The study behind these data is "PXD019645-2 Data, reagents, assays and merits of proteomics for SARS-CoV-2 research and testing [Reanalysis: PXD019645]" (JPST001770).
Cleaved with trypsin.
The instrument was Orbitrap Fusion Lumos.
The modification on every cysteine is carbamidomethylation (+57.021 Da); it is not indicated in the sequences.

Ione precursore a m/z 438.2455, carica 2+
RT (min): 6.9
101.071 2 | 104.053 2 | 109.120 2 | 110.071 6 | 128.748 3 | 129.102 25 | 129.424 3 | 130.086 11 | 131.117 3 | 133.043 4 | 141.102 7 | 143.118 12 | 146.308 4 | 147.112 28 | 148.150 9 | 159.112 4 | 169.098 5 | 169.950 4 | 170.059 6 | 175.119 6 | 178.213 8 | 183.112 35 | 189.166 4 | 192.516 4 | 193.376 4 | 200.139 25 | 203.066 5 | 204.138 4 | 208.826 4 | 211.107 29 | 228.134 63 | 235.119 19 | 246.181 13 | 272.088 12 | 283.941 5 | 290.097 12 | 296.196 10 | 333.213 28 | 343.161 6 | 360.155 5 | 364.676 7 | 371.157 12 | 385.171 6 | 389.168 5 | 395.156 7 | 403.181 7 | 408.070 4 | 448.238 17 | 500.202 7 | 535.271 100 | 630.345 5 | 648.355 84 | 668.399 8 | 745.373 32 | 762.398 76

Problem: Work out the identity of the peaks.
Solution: 147.11 -> y1, 246.18 -> y2, 333.21 -> y3, 448.24 -> y4, 535.27 -> y5, 648.36 -> y6, 762.40 -> y7, 228.13 -> b2, 129.10 -> y1-H2O, 130.09 -> y1-NH3, 630.35 -> y6-H2O, 745.37 -> y7-NH3, 211.11 -> b2-NH3, 200.14 -> a2, 203.07 -> int(SD), 272.09 -> int(SDS-H2O), 290.10 -> int(SDS), 389.17 -> int(SDSV), 403.18 -> int(ISDS)

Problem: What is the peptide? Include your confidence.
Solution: LNISDSVK
Reliability: almost certain
Not ruled out: nothing close

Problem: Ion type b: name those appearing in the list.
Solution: b2.

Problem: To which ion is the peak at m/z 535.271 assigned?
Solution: m/z 535.271 corresponds to y5, i.e. the last 5 residues (SDSVK), charge 1+.